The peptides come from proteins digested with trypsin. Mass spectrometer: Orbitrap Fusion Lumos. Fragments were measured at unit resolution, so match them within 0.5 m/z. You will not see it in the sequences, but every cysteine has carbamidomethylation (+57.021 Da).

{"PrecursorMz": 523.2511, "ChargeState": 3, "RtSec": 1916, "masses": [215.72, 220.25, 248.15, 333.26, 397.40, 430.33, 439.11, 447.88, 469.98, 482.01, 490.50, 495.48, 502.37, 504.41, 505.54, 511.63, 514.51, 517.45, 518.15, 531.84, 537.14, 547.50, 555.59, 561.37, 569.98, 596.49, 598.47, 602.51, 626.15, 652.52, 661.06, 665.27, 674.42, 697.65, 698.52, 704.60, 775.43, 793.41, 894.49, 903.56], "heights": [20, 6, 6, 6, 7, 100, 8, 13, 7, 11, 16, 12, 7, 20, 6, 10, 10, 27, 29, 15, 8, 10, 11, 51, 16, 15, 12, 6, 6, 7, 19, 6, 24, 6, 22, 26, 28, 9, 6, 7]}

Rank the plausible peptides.
- CSECKKTIMPGTR (prob. 99%)

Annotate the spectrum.
333.26 y3
430.33 y4
215.72 y4²⁺
561.37 y5
674.42 y6
775.43 y7
903.56 y8
596.49 y10²⁺
661.06 y11²⁺
704.60 y12²⁺
469.98 y12³⁺
248.15 b2
537.14 b4
665.27 b5
793.41 b6
397.40 b6²⁺
894.49 b7
447.88 b7²⁺
504.41 b8²⁺
569.98 b9²⁺
697.65 b12²⁺
495.48 b8-H2O²⁺
220.25 a2
517.45 p-H2O³⁺